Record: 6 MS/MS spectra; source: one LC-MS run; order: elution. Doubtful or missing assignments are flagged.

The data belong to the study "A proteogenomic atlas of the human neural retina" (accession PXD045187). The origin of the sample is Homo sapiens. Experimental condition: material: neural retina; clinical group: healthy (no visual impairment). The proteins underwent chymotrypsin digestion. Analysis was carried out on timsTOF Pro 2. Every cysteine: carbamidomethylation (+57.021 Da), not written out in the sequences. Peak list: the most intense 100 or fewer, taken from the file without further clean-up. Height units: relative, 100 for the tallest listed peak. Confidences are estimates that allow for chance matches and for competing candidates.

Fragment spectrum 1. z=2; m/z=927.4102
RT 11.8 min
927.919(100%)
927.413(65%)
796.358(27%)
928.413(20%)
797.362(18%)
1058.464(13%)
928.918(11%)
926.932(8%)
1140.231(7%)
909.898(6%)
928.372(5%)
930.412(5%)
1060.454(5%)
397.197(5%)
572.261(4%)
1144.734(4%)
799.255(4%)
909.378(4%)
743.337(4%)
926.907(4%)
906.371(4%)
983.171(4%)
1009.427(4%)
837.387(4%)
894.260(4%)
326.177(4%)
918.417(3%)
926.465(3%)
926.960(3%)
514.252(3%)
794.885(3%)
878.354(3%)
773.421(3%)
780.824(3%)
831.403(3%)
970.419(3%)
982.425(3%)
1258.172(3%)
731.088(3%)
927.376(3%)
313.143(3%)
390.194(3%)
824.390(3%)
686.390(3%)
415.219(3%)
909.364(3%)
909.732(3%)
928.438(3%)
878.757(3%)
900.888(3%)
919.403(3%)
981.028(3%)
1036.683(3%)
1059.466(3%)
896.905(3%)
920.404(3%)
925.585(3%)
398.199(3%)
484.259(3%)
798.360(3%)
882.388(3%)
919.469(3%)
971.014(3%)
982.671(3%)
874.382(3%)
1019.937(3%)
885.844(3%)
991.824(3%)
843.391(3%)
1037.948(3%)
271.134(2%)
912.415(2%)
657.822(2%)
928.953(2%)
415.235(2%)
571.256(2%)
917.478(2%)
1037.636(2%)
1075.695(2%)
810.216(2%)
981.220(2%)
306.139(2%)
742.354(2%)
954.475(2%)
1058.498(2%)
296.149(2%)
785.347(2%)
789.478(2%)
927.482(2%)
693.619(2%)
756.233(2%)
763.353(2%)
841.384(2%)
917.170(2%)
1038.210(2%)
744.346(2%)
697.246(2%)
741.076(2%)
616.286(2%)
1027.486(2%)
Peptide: DGNKPTETSQPQSSTGGY, probability 0.85
Calculated mass: 1852.8075 Da
Source protein: RNA-binding protein EWS (EWSR1, Q01844)
Protein positions: 141-158
Neutral mass: 1852.806 Da
Specificity: one end was not made by the enzyme
Peak labels: 397.197 is b4-H2O; 398.199 is b4-H2O M+1; 571.256 is y6; 742.354 is b7; 796.358 is y8; 797.362 is y8 M+1; 798.360 is y8 M+2; 841.384 is y16++; 843.391 is b8; 906.371 is y9-H2O; 912.415 is b9-H2O; 918.417 is parent-H2O++; 927.413 is parent++; 927.919 is parent++ M+1; 928.413 is parent++ M+2; 928.918 is parent++ M+3; 930.412 is b9; 1058.464 is b10; 1059.466 is b10 M+1

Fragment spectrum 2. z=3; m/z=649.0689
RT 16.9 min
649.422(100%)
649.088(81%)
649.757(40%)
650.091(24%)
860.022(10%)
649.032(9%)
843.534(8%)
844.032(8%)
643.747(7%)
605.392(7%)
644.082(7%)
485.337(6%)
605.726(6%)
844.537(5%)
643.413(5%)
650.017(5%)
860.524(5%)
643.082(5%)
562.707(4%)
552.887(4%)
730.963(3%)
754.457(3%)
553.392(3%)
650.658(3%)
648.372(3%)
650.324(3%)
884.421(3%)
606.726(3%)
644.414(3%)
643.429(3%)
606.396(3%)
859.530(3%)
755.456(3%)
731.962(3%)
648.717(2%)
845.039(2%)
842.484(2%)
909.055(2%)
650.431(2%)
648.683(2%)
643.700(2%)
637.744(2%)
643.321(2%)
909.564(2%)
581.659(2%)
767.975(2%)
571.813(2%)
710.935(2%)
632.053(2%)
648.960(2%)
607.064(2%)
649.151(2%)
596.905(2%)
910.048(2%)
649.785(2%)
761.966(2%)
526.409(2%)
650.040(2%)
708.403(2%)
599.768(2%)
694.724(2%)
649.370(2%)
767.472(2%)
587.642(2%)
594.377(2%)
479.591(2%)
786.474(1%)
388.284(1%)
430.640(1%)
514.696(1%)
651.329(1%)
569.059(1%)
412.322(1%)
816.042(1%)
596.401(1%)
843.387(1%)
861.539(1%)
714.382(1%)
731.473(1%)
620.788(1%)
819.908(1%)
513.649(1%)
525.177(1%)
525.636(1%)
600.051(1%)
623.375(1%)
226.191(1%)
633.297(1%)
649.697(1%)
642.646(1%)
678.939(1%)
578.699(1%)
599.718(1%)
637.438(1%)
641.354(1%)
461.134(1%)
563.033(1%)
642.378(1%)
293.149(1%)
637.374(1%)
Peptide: KVAIIRTPPKSPATPKQL, probability 0.70
Neutral mass: 1944.185 Da
Peak labels: 552.887 is b10++; 553.392 is b10++ M+1; 596.401 is b11++; 596.905 is b11++ M+1; 643.082 is parent-H2O+++; 643.413 is parent-H2O+++ M+1; 643.747 is parent-H2O+++ M+2; 644.082 is parent-H2O+++ M+3; 649.088 is parent+++; 649.422 is parent+++ M+1; 649.757 is parent+++ M+2; 710.935 is y13++; 730.963 is b14++; 731.473 is b14++ M+1; 754.457 is y7; 755.456 is y7 M+1; 767.472 is y14++; 767.975 is y14++ M+1; 843.534 is b16++; 844.032 is b16++ M+1; 844.537 is b16++ M+2; 845.039 is b16++ M+3; 859.530 is y16++; 909.055 is y17++; 909.564 is y17++ M+1

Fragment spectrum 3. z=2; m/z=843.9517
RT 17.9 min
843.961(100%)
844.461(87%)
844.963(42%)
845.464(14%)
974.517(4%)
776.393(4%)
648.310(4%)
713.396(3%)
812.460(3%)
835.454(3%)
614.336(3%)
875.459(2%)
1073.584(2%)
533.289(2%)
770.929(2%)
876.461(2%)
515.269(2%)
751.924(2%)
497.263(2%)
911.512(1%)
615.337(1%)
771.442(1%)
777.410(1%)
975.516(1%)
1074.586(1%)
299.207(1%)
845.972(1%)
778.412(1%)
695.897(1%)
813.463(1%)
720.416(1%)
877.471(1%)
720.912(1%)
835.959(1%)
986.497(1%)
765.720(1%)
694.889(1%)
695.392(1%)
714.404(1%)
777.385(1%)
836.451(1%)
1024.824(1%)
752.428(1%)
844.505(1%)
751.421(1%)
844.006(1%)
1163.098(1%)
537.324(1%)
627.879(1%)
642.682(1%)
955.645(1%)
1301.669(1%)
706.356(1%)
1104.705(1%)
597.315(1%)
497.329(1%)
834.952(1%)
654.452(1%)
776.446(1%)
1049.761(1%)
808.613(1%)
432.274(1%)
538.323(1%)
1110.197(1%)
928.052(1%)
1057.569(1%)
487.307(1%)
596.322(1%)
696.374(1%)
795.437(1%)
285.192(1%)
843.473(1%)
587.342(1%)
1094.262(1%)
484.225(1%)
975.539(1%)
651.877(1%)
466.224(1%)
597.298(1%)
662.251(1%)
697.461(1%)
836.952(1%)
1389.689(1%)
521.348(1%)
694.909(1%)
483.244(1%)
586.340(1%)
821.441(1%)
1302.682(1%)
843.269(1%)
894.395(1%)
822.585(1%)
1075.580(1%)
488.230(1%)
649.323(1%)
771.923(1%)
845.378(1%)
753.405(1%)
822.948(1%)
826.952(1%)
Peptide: GQISEVVVVKDRETQ, probability 0.99
Calculated mass: 1685.8948 Da
Source protein: Cold-inducible RNA-binding protein (CIRBP, Q14011)
Protein positions: 30-44
Neutral mass: 1685.889 Da
Specificity: one end was not made by the enzyme
Peak labels: 515.269 is y4-H2O; 533.289 is y4; 537.324 is y9++; 596.322 is b6-H2O; 597.298 is b6-NH3; 614.336 is b6; 615.337 is b6 M+1; 648.310 is y5; 649.323 is y5 M+1; 694.889 is y12++; 695.392 is b7-H2O; 696.374 is b7-NH3; 713.396 is b7; 714.404 is b7 M+1; 720.416 is b13++; 720.912 is b13++ M+1; 751.421 is y13++; 770.929 is b14++; 771.442 is b14++ M+1; 776.393 is y6; 777.385 is y6 M+1; 795.437 is b8-NH3; 812.460 is b8; 813.463 is b8 M+1; 834.952 is parent-H2O++; 835.454 is parent-NH3++; 835.959 is parent-NH3++ M+1; 836.451 is parent-NH3++ M+2; 836.952 is parent-NH3++ M+3; 843.961 is parent++; 844.461 is parent++ M+1; 844.963 is parent++ M+2; 845.464 is parent++ M+3; 875.459 is y7; 876.461 is y7 M+1; 877.471 is y7 M+2; 911.512 is b9; 974.517 is y8; 975.516 is y8 M+1; 1073.584 is y9; 1074.586 is y9 M+1; 1075.580 is y9 M+2; 1301.669 is y11; 1302.682 is y11 M+1

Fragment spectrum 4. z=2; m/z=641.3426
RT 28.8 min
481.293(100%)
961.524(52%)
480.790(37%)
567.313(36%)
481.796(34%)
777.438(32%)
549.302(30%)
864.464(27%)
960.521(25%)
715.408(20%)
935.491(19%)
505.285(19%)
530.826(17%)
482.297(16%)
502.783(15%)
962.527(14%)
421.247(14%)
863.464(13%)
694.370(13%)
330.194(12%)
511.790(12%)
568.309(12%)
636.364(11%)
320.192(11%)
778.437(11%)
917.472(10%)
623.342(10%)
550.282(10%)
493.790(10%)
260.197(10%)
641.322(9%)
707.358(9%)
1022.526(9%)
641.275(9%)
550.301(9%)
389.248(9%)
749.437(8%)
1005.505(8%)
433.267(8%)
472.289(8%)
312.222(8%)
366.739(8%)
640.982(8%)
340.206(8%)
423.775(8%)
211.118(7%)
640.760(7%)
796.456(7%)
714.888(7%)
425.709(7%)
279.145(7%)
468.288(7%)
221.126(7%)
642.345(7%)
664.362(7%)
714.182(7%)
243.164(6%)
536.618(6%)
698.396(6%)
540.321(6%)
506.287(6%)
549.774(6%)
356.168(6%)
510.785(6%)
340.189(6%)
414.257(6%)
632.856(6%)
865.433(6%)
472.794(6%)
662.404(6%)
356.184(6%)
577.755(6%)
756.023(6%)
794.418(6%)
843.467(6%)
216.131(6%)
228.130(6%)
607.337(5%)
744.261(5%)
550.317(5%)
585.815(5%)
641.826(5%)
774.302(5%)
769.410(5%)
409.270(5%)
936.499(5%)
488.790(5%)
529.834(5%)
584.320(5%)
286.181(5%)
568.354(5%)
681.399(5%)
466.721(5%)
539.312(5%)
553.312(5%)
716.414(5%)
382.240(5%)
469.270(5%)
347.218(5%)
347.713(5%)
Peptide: GLGPGGQPISASQL, probability 0.99
Calculated mass: 1280.6725 Da
Source protein: Myelin expression factor 2 (MYEF2, Q9P2K5)
Protein positions: 337-350
Neutral mass: 1280.671 Da
Specificity: one end was not made by the enzyme
Peak labels: 228.130 is b3; 505.285 is y5; 506.287 is y5 M+1; 549.302 is b7-H2O; 550.282 is b7-NH3; 550.301 is b7-H2O M+1; 567.313 is b7; 568.309 is b7 M+1; 632.856 is parent-NH3++; 664.362 is b8; 698.396 is y7-NH3; 715.408 is y7; 716.414 is y7 M+1; 749.437 is a9; 777.438 is b9; 778.437 is b9 M+1; 843.467 is y8; 864.464 is b10; 917.472 is b11-H2O; 935.491 is b11; 936.499 is b11 M+1; 1005.505 is b12-NH3; 1022.526 is b12

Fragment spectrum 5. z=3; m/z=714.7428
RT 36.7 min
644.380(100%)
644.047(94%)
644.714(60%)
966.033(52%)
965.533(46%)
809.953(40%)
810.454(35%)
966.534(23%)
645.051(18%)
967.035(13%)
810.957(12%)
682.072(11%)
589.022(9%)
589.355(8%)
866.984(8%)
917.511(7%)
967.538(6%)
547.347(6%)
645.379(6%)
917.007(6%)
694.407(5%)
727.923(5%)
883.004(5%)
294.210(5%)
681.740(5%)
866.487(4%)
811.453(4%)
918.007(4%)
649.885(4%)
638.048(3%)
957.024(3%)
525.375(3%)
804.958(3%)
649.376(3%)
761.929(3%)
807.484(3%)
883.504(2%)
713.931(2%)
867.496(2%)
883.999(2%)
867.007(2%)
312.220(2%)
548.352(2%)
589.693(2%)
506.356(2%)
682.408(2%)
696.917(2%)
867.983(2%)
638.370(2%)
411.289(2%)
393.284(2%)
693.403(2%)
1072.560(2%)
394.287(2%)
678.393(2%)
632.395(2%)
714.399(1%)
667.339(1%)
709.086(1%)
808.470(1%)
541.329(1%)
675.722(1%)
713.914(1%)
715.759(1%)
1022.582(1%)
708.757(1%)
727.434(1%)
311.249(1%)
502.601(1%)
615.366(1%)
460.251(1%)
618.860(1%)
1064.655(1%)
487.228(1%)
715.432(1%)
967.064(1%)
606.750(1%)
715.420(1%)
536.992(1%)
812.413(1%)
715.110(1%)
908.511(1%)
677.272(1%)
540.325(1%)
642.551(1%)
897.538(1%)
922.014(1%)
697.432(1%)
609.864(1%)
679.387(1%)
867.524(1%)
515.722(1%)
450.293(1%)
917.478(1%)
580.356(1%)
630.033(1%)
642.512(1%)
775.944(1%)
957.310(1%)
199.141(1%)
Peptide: VLPTIPEEEAKKLFPKGVF, probability 0.90
Calculated mass: 2141.2136 Da
Source protein: Peroxiredoxin-6 (PRDX6, P30041)
Protein positions: 189-207
Neutral mass: 2141.207 Da
Specificity: one end was not made by the enzyme
Peak labels: 506.356 is b5-H2O; 547.347 is y5; 548.352 is y5 M+1; 632.395 is y11++; 667.339 is internal-PTIPEE; 694.407 is y6; 696.917 is y12++; 708.757 is parent-H2O+++; 709.086 is parent-H2O+++ M+1; 807.484 is y7; 809.953 is y14++; 810.454 is y14++ M+1; 810.957 is y14++ M+2; 811.453 is y14++ M+3; 866.487 is y15++; 866.984 is y15++ M+1; 867.496 is y15++ M+2; 908.511 is y16-NH3++; 917.007 is y16++; 917.511 is y16++ M+1; 918.007 is y16++ M+2; 957.024 is y17-NH3++; 965.533 is y17++; 966.033 is y17++ M+1; 966.534 is y17++ M+2; 967.035 is y17++ M+3

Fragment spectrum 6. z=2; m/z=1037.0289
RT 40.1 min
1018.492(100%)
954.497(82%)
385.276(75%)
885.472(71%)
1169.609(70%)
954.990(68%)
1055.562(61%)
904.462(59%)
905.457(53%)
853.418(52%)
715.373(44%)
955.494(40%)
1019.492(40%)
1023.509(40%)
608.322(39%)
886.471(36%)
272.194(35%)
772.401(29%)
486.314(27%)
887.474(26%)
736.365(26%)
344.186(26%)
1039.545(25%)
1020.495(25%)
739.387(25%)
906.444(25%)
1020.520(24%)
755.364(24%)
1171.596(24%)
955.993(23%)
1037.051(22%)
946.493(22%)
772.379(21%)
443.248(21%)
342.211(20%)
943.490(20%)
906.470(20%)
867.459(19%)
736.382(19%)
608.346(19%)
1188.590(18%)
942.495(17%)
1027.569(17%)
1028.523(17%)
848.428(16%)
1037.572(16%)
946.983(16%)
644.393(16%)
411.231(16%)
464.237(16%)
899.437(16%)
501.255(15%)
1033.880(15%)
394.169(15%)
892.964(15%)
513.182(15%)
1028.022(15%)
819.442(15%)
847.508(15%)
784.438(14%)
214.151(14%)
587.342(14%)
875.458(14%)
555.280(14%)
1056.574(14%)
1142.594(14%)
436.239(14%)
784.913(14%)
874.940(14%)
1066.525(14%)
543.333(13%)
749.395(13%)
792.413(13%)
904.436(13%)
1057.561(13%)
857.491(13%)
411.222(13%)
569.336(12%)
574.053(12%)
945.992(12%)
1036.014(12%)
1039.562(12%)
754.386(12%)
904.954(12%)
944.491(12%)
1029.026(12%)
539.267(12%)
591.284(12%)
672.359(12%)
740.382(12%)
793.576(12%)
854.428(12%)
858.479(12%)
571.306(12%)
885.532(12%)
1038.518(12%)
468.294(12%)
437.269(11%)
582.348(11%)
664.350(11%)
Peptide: SAIITNDGIGINPAQTAGNVF, probability 0.90
Calculated mass: 2072.0538 Da
Source protein: Ubiquitin-fold modifier 1 (UFM1, P61960)
Protein positions: 47-67
Neutral mass: 2072.043 Da
Specificity: one end was not made by the enzyme
Peak labels: 468.294 is b5-H2O; 582.348 is b6-H2O; 591.284 is y6-NH3; 608.322 is y6; 715.373 is b7; 736.365 is y7; 754.386 is b8-H2O; 755.364 is b8-NH3; 772.379 is b8; 867.459 is b9-H2O; 885.472 is b9; 886.471 is b9 M+1; 887.474 is b9 M+2; 904.462 is y9; 905.457 is y9 M+1; 906.470 is y9 M+2; 942.495 is b10; 943.490 is b10 M+1; 944.491 is b10 M+2; 1018.492 is y10; 1019.492 is y10 M+1; 1020.495 is y10 M+2; 1027.569 is a11; 1028.022 is parent-H2O++; 1028.523 is parent-H2O++ M+1; 1029.026 is parent-H2O++ M+2; 1037.051 is parent++; 1055.562 is b11; 1056.574 is b11 M+1; 1057.561 is b11 M+2; 1169.609 is b12; 1171.596 is y12-NH3; 1188.590 is y12